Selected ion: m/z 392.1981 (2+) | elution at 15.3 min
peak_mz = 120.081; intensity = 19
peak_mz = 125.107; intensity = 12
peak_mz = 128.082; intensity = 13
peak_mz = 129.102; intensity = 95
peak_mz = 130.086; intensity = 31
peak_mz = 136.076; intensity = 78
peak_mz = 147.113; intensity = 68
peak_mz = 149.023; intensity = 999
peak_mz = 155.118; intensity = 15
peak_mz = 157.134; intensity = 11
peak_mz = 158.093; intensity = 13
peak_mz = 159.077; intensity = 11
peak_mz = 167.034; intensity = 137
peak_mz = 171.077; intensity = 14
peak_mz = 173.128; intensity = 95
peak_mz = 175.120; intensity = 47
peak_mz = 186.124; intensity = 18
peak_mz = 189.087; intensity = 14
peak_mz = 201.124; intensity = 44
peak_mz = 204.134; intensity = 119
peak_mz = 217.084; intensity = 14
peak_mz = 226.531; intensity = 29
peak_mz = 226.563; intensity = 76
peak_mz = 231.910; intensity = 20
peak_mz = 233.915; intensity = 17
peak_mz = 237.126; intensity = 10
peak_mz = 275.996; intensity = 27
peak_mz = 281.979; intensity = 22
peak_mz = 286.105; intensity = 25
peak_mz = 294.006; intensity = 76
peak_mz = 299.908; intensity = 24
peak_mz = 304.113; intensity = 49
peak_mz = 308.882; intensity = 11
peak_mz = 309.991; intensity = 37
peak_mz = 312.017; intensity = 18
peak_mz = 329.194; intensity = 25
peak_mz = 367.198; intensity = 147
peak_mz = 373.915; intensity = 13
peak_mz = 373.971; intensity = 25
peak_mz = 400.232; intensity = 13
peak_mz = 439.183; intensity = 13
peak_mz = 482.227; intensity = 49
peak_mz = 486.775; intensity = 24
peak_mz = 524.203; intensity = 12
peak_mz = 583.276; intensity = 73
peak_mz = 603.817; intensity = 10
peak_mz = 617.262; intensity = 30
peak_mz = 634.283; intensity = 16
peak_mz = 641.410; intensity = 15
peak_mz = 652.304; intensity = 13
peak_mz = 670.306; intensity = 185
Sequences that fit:
#1 LSTDYGK, confident, 99%
Modified residues: none
Elemental formula: C34H54N8O13
Cleavages seen: 6 of 6
Marked peaks: {"129.102": "y1-H2O", "130.086": "y1-NH3", "136.076": "Y immonium", "147.113": "y1", "173.128": "a2", "186.124": "y2-H2O", "201.124": "b2", "204.134": "y2", "286.105": "int STD-H2O", "304.113": "int STD", "367.198": "y3", "482.227": "y4", "583.276": "y5", "670.306": "y6"}

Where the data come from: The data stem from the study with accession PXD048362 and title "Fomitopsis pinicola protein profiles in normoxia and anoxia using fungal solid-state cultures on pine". Sample species: Fomitopsis pinicola. Proteins were subjected to digestion with trypsin. What were the spectra measured on? Orbitrap Exploris 480.